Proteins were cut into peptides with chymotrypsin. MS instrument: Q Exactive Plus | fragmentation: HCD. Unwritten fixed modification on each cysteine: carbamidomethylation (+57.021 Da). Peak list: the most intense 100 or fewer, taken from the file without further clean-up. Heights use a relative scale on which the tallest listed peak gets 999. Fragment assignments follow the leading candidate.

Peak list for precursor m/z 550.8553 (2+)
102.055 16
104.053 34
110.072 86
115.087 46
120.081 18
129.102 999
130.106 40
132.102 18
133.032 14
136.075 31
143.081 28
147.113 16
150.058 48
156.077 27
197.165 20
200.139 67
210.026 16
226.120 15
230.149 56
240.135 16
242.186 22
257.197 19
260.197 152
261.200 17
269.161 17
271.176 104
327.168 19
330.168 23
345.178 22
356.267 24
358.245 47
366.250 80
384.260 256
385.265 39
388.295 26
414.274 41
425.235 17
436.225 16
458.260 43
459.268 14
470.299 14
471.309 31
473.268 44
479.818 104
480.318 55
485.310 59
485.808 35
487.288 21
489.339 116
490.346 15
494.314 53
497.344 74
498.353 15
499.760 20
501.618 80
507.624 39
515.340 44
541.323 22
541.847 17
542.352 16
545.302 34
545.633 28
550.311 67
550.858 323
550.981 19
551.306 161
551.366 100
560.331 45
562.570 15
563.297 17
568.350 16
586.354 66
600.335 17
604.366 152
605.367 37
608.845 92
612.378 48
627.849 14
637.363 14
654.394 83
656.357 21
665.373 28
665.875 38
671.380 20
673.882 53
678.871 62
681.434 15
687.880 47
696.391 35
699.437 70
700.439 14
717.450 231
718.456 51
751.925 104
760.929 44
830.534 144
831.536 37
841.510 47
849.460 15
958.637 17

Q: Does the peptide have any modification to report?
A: Yes - deamidation on N6.

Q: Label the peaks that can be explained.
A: y1 at 132.102, y2 at 260.197, y3 at 388.295, y4 at 489.339, y5 at 604.366, y6 at 717.450, y7 at 830.534, y8 at 958.637, y8(2+) at 479.818, y9(2+) at 515.340, b2 at 143.081, b3 at 271.176, b4 at 384.260, b5 at 497.344, b8 at 841.510, b9(2+) at 485.310, y2-H2O at 242.186, y5-H2O at 586.354, y6-H2O at 699.437, y8-NH3(2+) at 471.309, b4-H2O at 366.250, b7-NH3 at 696.391, a2 at 115.087, a4 at 356.267, precursor-H2O(2+) at 541.847, precursor(2+) at 550.858, internal N[Deamidated]TK-H2O at 327.168, internal IN[Deamidated]T at 330.168, internal N[Deamidated]TK at 345.178, internal TKK at 358.245, internal IN[Deamidated]TK at 458.260, internal KIIN[Deamidated] at 470.299, internal N[Deamidated]TKK at 473.268, y2 isotope at 261.200, b4 isotope at 385.265, y8(2+) isotope at 480.318, b9(2+) isotope at 485.808, y4 isotope at 490.346, precursor-H2O(2+) isotope at 542.352, y5 isotope at 605.367, y6-H2O isotope at 700.439, y6 isotope at 718.456, y7 isotope at 831.536

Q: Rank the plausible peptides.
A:
#1 AAKIIN[Deamidated]TKKL (confident)

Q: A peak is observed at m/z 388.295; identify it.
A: The ion y3 accounts for m/z 388.295: the last 3 residues (KKL), charge 1+.